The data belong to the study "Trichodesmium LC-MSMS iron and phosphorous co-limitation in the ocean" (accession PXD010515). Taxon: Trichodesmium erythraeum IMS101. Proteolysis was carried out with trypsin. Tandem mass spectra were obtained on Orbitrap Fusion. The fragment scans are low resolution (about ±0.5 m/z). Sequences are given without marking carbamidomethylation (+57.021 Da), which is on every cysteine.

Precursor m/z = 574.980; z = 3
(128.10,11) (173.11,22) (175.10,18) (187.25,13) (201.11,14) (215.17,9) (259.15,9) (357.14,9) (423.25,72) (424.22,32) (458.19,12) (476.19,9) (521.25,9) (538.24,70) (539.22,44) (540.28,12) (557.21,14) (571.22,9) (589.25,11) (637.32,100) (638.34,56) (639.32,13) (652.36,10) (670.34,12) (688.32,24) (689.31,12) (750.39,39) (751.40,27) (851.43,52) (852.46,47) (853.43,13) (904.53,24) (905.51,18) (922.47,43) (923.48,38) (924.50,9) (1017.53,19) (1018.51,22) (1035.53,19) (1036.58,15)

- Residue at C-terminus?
  Residue: arginine (R).

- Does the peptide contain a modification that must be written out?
  Modifications to report: none.

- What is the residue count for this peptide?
  The peptide has 16 residues.

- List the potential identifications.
  VTGSTEILATLVDFTR
Assignment confidence: 0.99

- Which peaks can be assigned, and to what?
  - a2, 173.11
- y1, 175.10
- b2, 201.11
- y2-NH3, 259.15
- y3, 423.25
- y4-NH3, 521.25
- y4, 538.24
- b6-H2O, 557.21
- y5, 637.32
- b7-H2O, 670.34
- b7, 688.32
- b7 isotope, 689.31
- y6, 750.39
- y7, 851.43
- y8, 922.47
- y9-H2O, 1017.53
- y9-NH3, 1018.51
- y9, 1035.53
- y9 isotope, 1036.58

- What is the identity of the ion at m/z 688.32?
  The peak at m/z 688.32 comes from b7, that is, the first 7 residues (VTGSTEI), charge 1+.

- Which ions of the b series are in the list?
  b2 and b7.

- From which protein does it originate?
  Periplasmic protein TonB links inner and outer membranes-like (Tery_2593, Q111N4), residues 674 to 689.

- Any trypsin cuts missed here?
  Zero missed sites.